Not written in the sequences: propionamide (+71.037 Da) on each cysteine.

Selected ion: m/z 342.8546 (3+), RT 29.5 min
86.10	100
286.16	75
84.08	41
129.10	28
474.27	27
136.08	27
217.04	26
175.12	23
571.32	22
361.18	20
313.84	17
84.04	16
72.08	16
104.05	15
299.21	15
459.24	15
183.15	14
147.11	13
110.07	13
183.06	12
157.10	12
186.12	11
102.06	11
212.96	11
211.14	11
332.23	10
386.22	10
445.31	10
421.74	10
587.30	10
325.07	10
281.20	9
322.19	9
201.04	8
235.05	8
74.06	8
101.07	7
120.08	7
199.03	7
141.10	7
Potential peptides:
- SPAALQHFR [99%]
Mods: none | Theoretical neutral mass: 1025.5407 Da | Bond coverage: 7 of 8 | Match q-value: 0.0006 | From protein: AP-1 complex subunit gamma (AP1G2, F6QYT8) | Neutral mass: 1025.542 Da
Peak labels:
86.10	100 "Imm-L/I"
286.16	75 "none"
84.08	41 "none"
129.10	28 "none"
474.27	27 "none"
136.08	27 "none"
217.04	26 "none"
175.12	23 "y1"
571.32	22 "none"
361.18	20 "none"
313.84	17 "y8+++"
84.04	16 "Imm-Q-NH3"
72.08	16 "none"
104.05	15 "none"
299.21	15 "none"
459.24	15 "y3"
183.15	14 "none"
147.11	13 "none"
110.07	13 "Imm-H"
183.06	12 "none"
157.10	12 "a2"
186.12	11 "none"
102.06	11 "none"
212.96	11 "none"
211.14	11 "none"
332.23	10 "none"
386.22	10 "y6++"
445.31	10 "none"
421.74	10 "y7++"
587.30	10 "y4"
325.07	10 "none"
281.20	9 "none"
322.19	9 "y2"
201.04	8 "none"
235.05	8 "none"
74.06	8 "none"
101.07	7 "Imm-Q"
120.08	7 "Imm-F"
199.03	7 "none"
141.10	7 "none"

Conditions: The sample under study is from Bos taurus. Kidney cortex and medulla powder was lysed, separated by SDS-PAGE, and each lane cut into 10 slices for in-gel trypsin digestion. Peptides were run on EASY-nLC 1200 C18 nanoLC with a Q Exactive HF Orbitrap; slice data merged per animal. The sample: strain: German Holstein; material: kidney cortex and medulla; medium: total mixed ration, 15% crude protein. Digest: trypsin. Instrument used: Q Exactive HF.